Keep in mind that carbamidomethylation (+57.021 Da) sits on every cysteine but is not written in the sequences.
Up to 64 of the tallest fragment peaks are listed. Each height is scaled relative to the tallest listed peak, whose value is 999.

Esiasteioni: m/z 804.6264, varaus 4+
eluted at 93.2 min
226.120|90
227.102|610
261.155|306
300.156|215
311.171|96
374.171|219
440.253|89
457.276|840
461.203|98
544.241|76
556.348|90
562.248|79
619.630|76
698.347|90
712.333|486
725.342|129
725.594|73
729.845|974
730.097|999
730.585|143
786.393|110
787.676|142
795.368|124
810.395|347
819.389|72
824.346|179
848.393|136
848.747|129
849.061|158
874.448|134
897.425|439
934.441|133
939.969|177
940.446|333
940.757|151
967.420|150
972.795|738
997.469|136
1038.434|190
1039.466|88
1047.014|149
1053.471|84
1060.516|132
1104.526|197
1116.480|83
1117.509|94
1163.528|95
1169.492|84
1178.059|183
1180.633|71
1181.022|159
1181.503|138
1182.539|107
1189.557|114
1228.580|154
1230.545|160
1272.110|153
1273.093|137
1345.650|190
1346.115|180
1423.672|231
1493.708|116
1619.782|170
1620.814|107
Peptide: DALPEFSTFDVDMKPVPHESCQEVPVNK, probability 0.99
PTMs: only the fixed ones
Formula: C141H215N35O47S2
Calculated mass: 3214.4951 Da
Mass error: -5.8 ppm
Intensity explained: 71%
Cleavages seen: 18 of 27
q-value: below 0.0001
Source protein: Large ribosomal subunit protein bL19m (Mrpl19, G3H0P3)
Species: Cricetulus griseus
Observed mass: 3214.476 Da
Labelled peaks:
- 261.16: y2
- 457.28: y4
- 556.35: y5
- 1060.52: y9
- 1189.56: y10
- 1423.67: y12
- 712.33: y12++
- 1619.78: y14
- 810.40: y14++
- 874.45: y15++
- 939.97: y16++
- 997.47: y17++
- 1047.01: y18++
- 698.35: y18+++
- 1104.53: y19++
- 1178.06: y20++
- 1228.58: y21++
- 819.39: y21+++
- 1272.11: y22++
- 848.39: y22+++
- 1345.65: y23++
- 897.43: y23+++
- 940.45: y24+++
- 972.80: y25+++
- 729.85: y25++++
- 300.16: b3
- 440.25: y4-NH3
- 227.10: int(PE)
- 311.17: int(PVN)
- 374.17: int(PEF)
- 461.20: int(PEFS)
- 562.25: int(PEFST)
- 730.10: y25++++ M+1

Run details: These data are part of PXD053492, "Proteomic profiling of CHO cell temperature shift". organism=Cricetulus griseus. The proteins underwent trypsin digestion. Fragmentation was carried out by HCD, with Orbitrap Eclipse as the instrument.